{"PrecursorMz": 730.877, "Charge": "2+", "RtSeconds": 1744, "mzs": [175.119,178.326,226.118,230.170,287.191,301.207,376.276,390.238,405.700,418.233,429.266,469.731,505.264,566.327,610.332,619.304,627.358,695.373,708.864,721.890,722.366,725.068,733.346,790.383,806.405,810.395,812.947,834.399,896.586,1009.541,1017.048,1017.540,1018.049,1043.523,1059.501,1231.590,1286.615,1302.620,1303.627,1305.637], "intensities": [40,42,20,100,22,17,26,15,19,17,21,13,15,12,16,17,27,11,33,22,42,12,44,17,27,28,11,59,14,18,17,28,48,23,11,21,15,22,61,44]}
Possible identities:
1. [TMT6plex]-GMSNNTPQLNR: 99%
Modified residues: a TMT 6/10/11-plex tag on the N-terminus
Calculated monoisotopic mass: 1459.7405 Da
Cleavages seen: 8 of 10
From protein: CCR4-NOT transcription complex subunit 2 (CNOT2, Q9NZN8)
Species: Homo sapiens
Observed mass: 1459.739 Da
Order not shown by the fragments: P7-Q8, L9-N10
Peak annotations: y1 (175.119); whole tag (230.170); b1 (287.191); a2 (390.238); b2 (418.233); b3 (505.264); y5-NH3 (610.332); b4 (619.304); y5 (627.358); p-NH3++ (722.366); b5 (733.346); a6 (806.405); b6 (834.399); y9 (1043.523); b8 (1059.501)

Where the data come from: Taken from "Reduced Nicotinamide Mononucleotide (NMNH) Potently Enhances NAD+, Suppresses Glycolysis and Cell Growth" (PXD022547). The sample comes from Homo sapiens. The sample: material: cultured cells. Digestion: trypsin. These are HCD spectra acquired on Orbitrap Fusion Lumos.